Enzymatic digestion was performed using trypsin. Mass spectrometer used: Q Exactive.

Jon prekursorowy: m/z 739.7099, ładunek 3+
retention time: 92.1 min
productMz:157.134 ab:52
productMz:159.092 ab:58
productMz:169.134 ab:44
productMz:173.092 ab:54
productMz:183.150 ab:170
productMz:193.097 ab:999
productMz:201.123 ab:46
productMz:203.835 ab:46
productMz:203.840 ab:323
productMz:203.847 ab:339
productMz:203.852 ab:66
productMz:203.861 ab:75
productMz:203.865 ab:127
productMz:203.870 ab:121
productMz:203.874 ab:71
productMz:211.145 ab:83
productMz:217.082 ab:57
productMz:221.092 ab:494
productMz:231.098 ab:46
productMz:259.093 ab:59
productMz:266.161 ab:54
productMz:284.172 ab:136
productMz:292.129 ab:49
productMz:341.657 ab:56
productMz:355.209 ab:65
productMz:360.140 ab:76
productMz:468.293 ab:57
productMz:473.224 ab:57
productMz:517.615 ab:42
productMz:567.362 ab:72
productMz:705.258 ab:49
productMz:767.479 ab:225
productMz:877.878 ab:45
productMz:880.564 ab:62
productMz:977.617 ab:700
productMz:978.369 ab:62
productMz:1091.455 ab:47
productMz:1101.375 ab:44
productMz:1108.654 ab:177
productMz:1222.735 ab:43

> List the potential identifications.
GYATDETEELMPLTVVLAHK
Confidence: 0.99

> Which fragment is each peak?
y2 (284.172), y3 (355.209), y4 (468.293), y5 (567.362), y7 (767.479), y8 (880.564), y9 (977.617), y10 (1108.654), b2 (221.092), b3 (292.129), y2-H2O (266.161), b9-H2O (978.369), b10-H2O (1091.455), a2 (193.097), internal-AT (173.092), internal-PL-CO (183.150), internal-TV (201.123), internal-PL (211.145), internal-TD (217.082), internal-ET (231.098), internal-EE (259.093), internal-ETE (360.140), internal-TEEL (473.224)

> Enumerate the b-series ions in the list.
b2 and b3.

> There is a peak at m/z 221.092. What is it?
You are looking at b2 at m/z 221.092, which corresponds to the first 2 residues (GY), charge 1+.

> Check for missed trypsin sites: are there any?
Zero missed sites.

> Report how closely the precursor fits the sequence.
The error is +2.0 ppm relative to the theoretical m/z of 739.7084.